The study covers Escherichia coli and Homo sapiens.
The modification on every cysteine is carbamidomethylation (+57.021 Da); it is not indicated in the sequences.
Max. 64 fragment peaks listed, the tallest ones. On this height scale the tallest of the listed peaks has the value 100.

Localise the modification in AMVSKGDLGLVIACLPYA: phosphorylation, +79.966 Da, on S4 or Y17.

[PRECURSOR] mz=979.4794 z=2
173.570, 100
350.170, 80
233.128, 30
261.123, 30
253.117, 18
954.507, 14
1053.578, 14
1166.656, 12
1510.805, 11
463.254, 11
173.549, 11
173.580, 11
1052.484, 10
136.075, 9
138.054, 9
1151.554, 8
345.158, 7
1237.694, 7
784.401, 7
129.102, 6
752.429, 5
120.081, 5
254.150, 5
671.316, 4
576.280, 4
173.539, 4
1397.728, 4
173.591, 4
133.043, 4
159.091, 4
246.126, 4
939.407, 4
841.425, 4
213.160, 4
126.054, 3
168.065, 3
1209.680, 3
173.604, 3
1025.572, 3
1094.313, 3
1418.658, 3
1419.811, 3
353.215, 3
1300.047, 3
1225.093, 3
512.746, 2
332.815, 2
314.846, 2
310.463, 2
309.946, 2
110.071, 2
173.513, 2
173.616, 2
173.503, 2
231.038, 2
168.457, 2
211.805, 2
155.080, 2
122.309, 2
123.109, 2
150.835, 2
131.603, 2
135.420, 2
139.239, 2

Site: S4. Peptide: AMVS(+79.97)KGDLGLVIACLPYA. Localization to S4 is in line with y2 at 253.117, y3 at 350.170 and y4 at 463.254; localization to Y17 is not.

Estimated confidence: near certain
Peak annotations: immonium C(cam) (133.04), immonium Y (136.08), internal LV (213.16), internal PY-CO (233.13), y2 (253.12), internal PY (261.12), internal IAC (345.16), y3 (350.17), y4 (463.25), b11++ (576.28), b7-H3PO4 (671.32), b8-H3PO4 (784.40), b9-H3PO4 (841.43), b9 (939.41), b10-H3PO4 (954.51), b10 (1052.48), b11-H3PO4 (1053.58), b11 (1151.55), b12-H3PO4 (1166.66), b13-H3PO4 (1237.69), b14-H3PO4 (1397.73), b15-H3PO4 (1510.81)